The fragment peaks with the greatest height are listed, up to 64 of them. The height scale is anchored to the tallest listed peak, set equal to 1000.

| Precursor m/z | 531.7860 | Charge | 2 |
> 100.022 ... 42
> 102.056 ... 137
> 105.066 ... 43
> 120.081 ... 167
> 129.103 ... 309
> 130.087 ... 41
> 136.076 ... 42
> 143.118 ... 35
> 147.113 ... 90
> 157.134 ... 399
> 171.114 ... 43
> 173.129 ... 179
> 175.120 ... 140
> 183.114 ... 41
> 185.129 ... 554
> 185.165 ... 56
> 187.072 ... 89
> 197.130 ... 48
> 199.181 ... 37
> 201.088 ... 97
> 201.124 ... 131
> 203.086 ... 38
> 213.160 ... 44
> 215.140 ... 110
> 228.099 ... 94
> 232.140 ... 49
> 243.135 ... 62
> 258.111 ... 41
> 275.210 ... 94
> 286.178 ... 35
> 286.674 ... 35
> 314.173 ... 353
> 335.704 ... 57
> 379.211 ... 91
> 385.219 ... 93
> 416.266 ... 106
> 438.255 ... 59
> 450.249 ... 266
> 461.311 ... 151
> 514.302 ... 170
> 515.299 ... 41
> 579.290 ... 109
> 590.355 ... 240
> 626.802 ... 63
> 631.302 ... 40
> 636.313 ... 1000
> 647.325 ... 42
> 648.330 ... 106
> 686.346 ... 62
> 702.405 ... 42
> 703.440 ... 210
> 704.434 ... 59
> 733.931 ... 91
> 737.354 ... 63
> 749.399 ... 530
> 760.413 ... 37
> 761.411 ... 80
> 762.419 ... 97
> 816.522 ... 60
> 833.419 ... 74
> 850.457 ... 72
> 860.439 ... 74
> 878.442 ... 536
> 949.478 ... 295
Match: LAELGEAFGR
Estimated probability: 0.99
Elemental formula: C47H75N13O15 | Mass error: +6.5 ppm | Explained intensity: 59% | Cleavages seen: 9 of 9 | From protein: GTPase (C3Y92_08865, A0A4P6HMW0) | Neutral mass: 1061.557 Da
Peak annotations:
- immonium E, 102.056
- immonium F, 120.081
- internal LG-CO, 143.118
- a2, 157.134
- internal LG, 171.114
- y1, 175.120
- b2, 185.129
- internal GE, 187.072
- internal AE, 201.088
- internal EL-CO, 215.140
- y2, 232.140
- internal EL, 243.135
- internal GEA, 258.111
- a3, 286.178
- b3, 314.173
- y3, 379.211
- y4, 450.249
- y5, 579.290
- y6, 636.313
- y7, 749.399
- y8, 878.442
- y9, 949.478

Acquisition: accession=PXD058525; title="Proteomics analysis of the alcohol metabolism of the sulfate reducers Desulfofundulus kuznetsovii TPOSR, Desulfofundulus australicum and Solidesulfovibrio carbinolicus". The sample: material: cells; genotype: wild type; treatment: electron donor: methanol; dose: 20 mM; medium: sulfate basal medium with cobalt and vitamin B12; time: mid-exponential phase. Cleavage enzyme: trypsin. The fragmentation method was HCD, and the measurements were made on Orbitrap Exploris 480.